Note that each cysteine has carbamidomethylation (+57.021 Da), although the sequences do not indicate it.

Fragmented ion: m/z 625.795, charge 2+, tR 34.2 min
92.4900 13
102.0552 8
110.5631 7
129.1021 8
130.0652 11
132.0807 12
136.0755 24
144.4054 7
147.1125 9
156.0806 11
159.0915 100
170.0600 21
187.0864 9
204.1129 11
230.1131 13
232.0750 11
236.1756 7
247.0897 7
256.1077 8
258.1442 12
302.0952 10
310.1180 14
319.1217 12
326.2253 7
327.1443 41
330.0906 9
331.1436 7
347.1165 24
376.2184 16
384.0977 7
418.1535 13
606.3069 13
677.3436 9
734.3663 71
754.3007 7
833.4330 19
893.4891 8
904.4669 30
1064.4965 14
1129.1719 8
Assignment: WCAVGATETQK (confidence 99%)
Theoretical neutral mass: 1249.5761 Da
Share of listed intensity explained: 60%
Backbone bonds with an ion: 8 of 10
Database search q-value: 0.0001
Observed mass: 1249.575 Da
Marked peaks:
102.0552: E immonium
129.1021: y1-H2O
147.1125: y1
159.0915: W immonium
230.1131: TQ internal
232.0750: CA internal
258.1442: y2-NH3
319.1217: a2
331.1436: CAV internal
347.1165: b2
376.2184: y3
418.1535: b3
606.3069: y5
677.3436: y6
734.3663: y7
833.4330: y8
904.4669: y9
1064.4965: y10

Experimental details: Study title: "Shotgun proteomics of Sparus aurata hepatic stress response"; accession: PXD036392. Source organism: Sparus aurata. Sample conditions: material: liver; trial: overcrowding; time: 54 days. Proteins were cut into peptides with trypsin. Measurements were performed with Q Exactive as the instrument.